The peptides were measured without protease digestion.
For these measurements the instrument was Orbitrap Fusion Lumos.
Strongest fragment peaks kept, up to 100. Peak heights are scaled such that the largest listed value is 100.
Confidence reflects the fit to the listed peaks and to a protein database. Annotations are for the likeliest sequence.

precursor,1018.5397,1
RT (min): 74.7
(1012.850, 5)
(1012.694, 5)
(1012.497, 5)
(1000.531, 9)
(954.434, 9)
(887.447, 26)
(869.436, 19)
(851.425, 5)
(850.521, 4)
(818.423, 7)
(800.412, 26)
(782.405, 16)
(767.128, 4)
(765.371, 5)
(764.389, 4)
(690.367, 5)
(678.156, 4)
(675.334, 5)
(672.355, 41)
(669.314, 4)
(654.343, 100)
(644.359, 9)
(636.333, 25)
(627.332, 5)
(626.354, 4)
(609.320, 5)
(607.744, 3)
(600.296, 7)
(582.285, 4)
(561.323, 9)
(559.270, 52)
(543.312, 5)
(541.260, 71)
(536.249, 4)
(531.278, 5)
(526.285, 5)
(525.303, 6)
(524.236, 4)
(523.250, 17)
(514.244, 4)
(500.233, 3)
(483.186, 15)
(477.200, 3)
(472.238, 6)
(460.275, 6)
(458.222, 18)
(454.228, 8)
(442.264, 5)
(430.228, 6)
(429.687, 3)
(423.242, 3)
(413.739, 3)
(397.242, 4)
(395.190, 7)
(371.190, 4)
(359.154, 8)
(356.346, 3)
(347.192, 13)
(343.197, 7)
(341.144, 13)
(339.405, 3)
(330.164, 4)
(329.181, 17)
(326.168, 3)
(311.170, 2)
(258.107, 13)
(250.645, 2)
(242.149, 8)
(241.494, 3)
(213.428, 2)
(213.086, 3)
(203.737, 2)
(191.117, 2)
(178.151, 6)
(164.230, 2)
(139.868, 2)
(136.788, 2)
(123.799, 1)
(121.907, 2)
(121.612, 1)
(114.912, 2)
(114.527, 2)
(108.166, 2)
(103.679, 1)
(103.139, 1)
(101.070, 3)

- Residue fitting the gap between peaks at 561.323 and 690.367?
  The difference is 129.044, which corresponds to glutamate (E), residue mass 129.043.

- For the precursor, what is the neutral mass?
  (m/z − 1.00728) × 1 = 1017.532 Da.

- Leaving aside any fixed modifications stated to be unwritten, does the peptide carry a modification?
  No modifications to list.

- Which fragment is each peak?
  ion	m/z
y3 +QSL	347.192
y4 +I	460.275
y5 +T	561.323
y6 +E	690.367
y7 +Q	818.423
b3 +SLQ	329.181
b4 +E	458.222
b5 +T	559.270
b6 +I	672.355
b7 +Q	800.412
b8 +S	887.447
y4-H2O	442.264
y5-H2O	543.312
b5-H2O	541.260
b6-H2O	654.343
b7-H2O	782.405
b8-H2O	869.436
a4	430.228
a5	531.278
a6	644.359
prec-H2O	1000.531
int(LQ)	242.149
int(QE)	258.107
int(QET-H2O)	341.144
int(TIQ)	343.197
int(QET)	359.154
int(LQE)	371.190
int(LQET)	472.238
imm. Q	101.070

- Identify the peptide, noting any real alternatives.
  SLQETIQSL (secure)

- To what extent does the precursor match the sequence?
  Expected m/z 1018.5415; deviation -1.8 ppm.

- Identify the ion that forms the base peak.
  m/z 654.343 is b6-H2O: the first 6 residues (SLQETI), charge 1+ after loss of water.

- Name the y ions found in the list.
  y3, y4, y5, y6 and y7.

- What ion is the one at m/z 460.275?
  Peak at m/z 460.275, assigned y4: the last 4 residues (IQSL), charge 1+.